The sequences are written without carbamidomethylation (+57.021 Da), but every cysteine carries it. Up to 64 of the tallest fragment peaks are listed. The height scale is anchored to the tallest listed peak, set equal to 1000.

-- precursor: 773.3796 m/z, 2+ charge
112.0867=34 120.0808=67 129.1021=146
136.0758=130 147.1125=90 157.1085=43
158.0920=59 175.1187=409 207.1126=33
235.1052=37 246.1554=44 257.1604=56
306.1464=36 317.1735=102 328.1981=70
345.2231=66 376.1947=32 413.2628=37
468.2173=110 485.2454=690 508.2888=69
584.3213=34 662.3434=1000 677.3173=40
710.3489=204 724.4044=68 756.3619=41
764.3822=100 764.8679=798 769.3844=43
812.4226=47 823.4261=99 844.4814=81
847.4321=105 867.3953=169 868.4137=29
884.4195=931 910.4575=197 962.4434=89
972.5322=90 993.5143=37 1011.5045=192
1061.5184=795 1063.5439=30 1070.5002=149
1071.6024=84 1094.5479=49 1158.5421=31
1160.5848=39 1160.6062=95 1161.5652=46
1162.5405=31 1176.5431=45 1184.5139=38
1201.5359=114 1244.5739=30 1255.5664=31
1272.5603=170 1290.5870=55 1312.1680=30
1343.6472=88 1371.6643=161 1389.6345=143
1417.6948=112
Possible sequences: {"RVNDVANDWMAVR": "high, 90%"}
PTMs: none | Precursor error: -4.6 ppm | Explained intensity: 65% | Bonds covered: 9 of 12 | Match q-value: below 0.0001 | Species: Sordaria macrospora | Precursor neutral mass: 1544.745 Da
Peaks accounted for: 112.0867 R-NH3 immonium, 157.1085 y1-H2O, 158.0920 y1-NH3, 175.1187 y1, 257.1604 y2-NH3, 328.1981 y3-NH3, 345.2231 y3, 376.1947 b7-H2O(2+), 468.2173 b4-NH3, 485.2454 b4, 662.3434 y5, 677.3173 b12-H2O(2+), 764.3822 prec-H2O(2+), 764.8679 prec-NH3(2+), 769.3844 b7, 867.3953 b8-NH3, 884.4195 b8, 962.4434 y8, 1061.5184 y9, 1070.5002 b9, 1158.5421 y10-H2O, 1176.5431 y10, 1184.5139 b10-NH3, 1201.5359 b10, 1290.5870 y11
Likely co-fragmented peptide: SGDEM(ox)TSLSDYVAR [z=2] - 246.1554 y2, 508.2888 y4, 710.3489 y6, 823.4261 y7, 910.4575 y8, 1011.5045 y9

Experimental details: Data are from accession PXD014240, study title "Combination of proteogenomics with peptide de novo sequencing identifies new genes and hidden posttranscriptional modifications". The sample originates from Sordaria macrospora. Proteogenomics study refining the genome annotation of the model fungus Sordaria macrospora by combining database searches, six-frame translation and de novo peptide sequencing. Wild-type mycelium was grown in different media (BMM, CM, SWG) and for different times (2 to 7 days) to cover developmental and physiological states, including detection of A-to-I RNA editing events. Sample details: strain: R19027 (wild type); genotype: wild type; genome: PRJNA391581; material: mycelium; time: 7 days; medium: BMM liquid medium; method: trypsin digestion, pH 8. Digestion: trypsin.